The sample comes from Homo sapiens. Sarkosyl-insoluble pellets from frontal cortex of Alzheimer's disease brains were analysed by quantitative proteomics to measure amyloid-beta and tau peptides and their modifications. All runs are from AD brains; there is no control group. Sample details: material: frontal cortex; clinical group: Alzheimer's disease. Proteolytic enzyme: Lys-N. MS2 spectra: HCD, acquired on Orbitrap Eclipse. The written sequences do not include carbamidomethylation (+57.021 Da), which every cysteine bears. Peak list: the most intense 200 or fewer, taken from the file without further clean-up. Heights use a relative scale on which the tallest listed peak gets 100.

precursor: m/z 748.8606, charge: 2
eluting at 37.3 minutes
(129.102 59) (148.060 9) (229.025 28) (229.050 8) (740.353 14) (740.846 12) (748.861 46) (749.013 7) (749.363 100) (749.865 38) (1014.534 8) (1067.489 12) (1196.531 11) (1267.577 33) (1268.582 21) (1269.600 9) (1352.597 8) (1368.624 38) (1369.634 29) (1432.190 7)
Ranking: {"KTAENFRALCTGE": 0.90}
Modifications: only the fixed ones
Precursor mass error: -1.5 ppm
Explained intensity: 44%
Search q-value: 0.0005
Order taken from the database: N5-G12
Identified fragments: 148.060 y1 | 740.353 parent-NH3++ | 748.861 parent++ | 1014.534 b9-NH3 | 1067.489 y9 | 1196.531 y10 | 1267.577 y11 | 1268.582 y11 13C | 1368.624 y12 | 1369.634 y12 13C